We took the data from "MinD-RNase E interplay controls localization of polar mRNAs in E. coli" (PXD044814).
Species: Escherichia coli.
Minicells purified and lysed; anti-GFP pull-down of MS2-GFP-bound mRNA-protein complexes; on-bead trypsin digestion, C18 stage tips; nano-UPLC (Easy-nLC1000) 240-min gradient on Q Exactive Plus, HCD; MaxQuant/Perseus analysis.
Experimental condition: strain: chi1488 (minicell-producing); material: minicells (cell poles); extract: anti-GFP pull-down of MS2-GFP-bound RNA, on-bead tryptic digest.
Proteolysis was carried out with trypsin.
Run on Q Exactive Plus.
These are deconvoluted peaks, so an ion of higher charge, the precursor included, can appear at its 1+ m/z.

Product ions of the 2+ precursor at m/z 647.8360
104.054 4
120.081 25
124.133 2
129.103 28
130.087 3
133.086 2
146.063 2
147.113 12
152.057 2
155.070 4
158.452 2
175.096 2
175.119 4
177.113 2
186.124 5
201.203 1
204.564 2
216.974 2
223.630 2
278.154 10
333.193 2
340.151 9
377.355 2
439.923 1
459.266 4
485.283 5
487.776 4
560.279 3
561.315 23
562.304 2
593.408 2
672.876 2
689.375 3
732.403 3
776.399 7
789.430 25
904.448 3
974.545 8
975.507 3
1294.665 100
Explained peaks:
147.113 y1
278.154 y2
562.304 y5
732.403 y7
789.430 y8
459.266 y9(2+)
974.545 y10
487.776 y10(2+)
561.315 y11(2+)
904.448 b9
129.103 y1-18
130.087 y1-17
146.063 a1
1294.665 p
333.193 FGK internal
104.054 Imm-M
120.081 Imm-F
What it could be:
1. (+42.01)-MFGKGGLGNLMK (0.99)
Modified residues: acetylation on the N-terminus
Elemental formula: C57H95N15O15S2
Theoretical neutral mass: 1293.6573 Da
Error: +0.1 ppm
Intensity explained: 79%
Backbone bonds with an ion: 9 of 11
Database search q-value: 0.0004
Protein: Nucleoid-associated protein YbaB (ybaB, P0A8B7)
Position in protein: 1-12
Species: Escherichia coli
Precursor neutral mass: 1293.657 Da
Stretches of unproven order: G6-L7, G8-N9